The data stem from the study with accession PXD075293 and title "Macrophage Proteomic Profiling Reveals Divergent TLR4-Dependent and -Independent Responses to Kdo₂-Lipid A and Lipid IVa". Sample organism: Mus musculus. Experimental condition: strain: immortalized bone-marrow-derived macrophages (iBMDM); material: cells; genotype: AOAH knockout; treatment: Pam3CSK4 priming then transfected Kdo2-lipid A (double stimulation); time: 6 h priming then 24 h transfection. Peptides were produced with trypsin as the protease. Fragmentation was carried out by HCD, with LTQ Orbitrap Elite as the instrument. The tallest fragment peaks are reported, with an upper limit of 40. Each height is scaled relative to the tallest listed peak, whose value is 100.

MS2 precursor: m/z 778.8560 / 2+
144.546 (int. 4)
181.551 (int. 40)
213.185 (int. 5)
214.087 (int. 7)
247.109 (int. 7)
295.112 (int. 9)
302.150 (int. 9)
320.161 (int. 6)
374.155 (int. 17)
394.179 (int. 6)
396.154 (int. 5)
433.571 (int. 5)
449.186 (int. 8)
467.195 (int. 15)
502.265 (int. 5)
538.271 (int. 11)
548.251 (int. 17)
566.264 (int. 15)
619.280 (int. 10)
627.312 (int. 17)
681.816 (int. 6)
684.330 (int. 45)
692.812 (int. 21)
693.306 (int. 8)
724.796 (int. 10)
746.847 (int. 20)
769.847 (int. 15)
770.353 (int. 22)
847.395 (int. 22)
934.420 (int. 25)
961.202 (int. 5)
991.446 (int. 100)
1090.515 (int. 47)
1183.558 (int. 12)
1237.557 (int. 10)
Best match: ATFM(+15.99)VGSYGPRPEE
Probability: 0.99
Molecular formula: C68H101N17O23S
Calculated mass: 1555.6977 Da
Error: -0.2 ppm
Intensity explained: 81%
Source protein: Rho GDP-dissociation inhibitor 2 (Arhgdib, Q61599)
Taxon: Mus musculus
Stretches of unproven order: A1-T2, P10-R11, P12-E14
Ion assignments: 247.109 internal M(+15.99)V, 295.112 internal FM(+15.99), 302.150 b3-H2O, 320.161 b3, 374.155 y3, 394.179 internal FM(+15.99)V, 449.186 b4-H2O, 467.195 b4, 502.265 b5-CH4SO, 538.271 a5, 548.251 b5-H2O, 566.264 b5, 619.280 y11++, 627.312 y5, 684.330 y6, 692.812 y12++, 769.847 parent-H2O++, 770.353 parent-H2O++ M+1, 847.395 y7, 934.420 y8, 991.446 y9, 1090.515 y10, 1183.558 b11, 1237.557 y11